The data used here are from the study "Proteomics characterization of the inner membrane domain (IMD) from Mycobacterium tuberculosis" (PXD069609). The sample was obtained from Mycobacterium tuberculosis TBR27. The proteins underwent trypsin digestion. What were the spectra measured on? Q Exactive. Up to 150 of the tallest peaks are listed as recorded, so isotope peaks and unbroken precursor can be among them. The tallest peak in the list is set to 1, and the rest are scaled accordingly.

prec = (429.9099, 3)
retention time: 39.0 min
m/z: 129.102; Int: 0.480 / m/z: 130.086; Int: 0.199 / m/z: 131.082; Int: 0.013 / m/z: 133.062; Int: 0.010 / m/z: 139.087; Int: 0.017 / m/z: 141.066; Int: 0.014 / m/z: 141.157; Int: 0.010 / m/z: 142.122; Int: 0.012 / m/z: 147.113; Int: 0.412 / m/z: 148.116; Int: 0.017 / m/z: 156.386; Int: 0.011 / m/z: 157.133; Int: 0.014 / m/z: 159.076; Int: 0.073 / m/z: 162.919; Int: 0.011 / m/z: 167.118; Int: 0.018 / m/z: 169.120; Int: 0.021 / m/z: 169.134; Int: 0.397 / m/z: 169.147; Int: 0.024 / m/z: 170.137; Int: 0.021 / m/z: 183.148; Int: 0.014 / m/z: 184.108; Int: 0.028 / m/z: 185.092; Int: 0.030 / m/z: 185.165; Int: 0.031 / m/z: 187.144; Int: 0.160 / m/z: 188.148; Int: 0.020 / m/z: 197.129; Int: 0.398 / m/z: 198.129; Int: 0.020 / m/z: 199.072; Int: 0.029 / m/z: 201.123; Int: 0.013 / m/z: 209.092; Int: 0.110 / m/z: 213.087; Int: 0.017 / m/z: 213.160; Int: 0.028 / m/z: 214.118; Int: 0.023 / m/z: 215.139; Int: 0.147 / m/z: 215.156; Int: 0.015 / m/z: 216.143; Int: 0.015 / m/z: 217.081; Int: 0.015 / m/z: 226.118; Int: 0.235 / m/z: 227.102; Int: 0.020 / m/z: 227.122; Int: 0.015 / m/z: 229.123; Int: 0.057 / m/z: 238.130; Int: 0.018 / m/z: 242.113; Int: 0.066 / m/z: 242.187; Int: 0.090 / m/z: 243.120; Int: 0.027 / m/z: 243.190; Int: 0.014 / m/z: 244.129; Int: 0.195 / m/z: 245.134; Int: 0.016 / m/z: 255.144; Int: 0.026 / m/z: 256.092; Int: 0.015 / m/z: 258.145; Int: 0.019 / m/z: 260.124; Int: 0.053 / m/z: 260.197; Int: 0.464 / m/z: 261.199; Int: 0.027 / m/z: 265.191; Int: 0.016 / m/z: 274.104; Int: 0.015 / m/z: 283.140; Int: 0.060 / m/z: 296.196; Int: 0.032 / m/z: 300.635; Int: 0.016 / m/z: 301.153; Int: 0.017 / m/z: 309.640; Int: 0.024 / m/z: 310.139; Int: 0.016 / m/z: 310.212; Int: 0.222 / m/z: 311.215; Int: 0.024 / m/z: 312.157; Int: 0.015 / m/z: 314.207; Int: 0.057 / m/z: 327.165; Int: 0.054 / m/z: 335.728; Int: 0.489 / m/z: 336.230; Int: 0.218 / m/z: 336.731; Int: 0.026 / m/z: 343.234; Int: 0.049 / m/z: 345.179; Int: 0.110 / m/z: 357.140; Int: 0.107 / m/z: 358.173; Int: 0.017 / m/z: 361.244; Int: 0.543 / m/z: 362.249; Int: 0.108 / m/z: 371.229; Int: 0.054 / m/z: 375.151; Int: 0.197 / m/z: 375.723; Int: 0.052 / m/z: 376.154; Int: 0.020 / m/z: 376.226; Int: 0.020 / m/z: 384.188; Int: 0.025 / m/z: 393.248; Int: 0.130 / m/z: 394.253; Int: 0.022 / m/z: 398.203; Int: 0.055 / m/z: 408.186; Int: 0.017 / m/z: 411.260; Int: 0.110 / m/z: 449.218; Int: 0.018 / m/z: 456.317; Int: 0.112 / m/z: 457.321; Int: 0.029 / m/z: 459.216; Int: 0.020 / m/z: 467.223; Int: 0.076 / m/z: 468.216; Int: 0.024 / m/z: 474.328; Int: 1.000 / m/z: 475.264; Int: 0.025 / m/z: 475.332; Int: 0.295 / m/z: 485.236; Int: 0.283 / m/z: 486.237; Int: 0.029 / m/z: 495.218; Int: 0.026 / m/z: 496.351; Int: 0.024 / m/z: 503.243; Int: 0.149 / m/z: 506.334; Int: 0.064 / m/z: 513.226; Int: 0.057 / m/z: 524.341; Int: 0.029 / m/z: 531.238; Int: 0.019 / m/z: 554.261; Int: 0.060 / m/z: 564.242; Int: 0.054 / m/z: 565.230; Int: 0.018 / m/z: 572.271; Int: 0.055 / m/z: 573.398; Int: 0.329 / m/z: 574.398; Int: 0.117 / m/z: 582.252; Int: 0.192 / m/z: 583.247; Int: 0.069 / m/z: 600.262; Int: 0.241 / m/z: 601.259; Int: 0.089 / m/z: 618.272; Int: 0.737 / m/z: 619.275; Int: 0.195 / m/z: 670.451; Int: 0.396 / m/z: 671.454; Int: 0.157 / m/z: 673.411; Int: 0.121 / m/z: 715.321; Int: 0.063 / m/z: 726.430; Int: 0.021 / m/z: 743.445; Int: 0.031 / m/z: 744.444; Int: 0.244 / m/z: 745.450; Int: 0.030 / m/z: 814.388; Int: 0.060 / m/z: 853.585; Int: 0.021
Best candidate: DKTGTDPVITLK
Probability: 99%
Modifications: none
Elemental formula: C56H98N14O20
Calculated mass: 1286.7082 Da
Intensity explained: 83%
Bonds covered: 9 of 11
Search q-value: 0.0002
Protein: Small ribosomal subunit protein uS7 (rpsG, P9WH29)
Taxon: Mycobacterium tuberculosis
Observed mass: 1286.708 Da
Annotated peaks: 474.33 -> y4; 618.27 -> b6; 361.24 -> y3; 335.73 -> y6++; 129.10 -> y1-H2O; 260.20 -> y2; 147.11 -> y1; 197.13 -> internal PV; 169.13 -> internal PV-CO; 670.45 -> y6; 573.40 -> y5; 475.33 -> y4 isotope; 485.24 -> b5-H2O; 600.26 -> b6-H2O; 226.12 -> b2-H2O; 310.21 -> internal PVI; 336.23 -> y6++ isotope; 130.09 -> y1-NH3; 375.15 -> internal TGTD; 619.28 -> b6 isotope; 244.13 -> b2; 187.14 -> internal IT-CO; 671.45 -> y6 isotope; 503.24 -> b5; 215.14 -> internal IT; 393.25 -> y7++; 574.40 -> y5 isotope; 456.32 -> y4-H2O; 411.26 -> internal PVIT; 345.18 -> b3; 362.25 -> y3 isotope; 242.19 -> y2-H2O; 601.26 -> b6-H2O isotope; 159.08 -> internal TG; 242.11 -> internal TGT-H2O; 715.32 -> b7; 814.39 -> b8; 314.21 -> internal VIT; 327.17 -> b3-H2O; 260.12 -> internal TGT; 343.23 -> y3-H2O; 296.20 -> internal VIT-H2O; 185.17 -> internal VI-CO; 185.09 -> internal DP-CO; 199.07 -> internal TD-H2O; 457.32 -> y4-H2O isotope; 524.34 -> internal PVITL; 486.24 -> b5-H2O isotope; 213.16 -> internal VI; 243.12 -> b5-H2O++; 261.20 -> y2 isotope; 336.73 -> y6++ 2nd isotope; 384.19 -> b4-H2O; 311.22 -> internal PVI isotope; 309.64 -> b6++; 170.14 -> internal PV-CO isotope; 198.13 -> internal PV isotope; 376.15 -> internal TGTD isotope; 227.10 -> b2-NH3; 188.15 -> internal IT-CO isotope; 213.09 -> internal DP; 148.12 -> y1 isotope; 310.14 -> b6++ isotope; 300.64 -> b6-H2O++; 245.13 -> b2 isotope; 216.14 -> internal IT isotope; 217.08 -> internal TD; 312.16 -> internal DPV; 256.09 -> internal GTD-H2O; 274.10 -> internal GTD; 227.12 -> b2-H2O isotope; 243.19 -> y2-H2O isotope; 141.07 -> internal TG-H2O; 131.08 -> internal TG-CO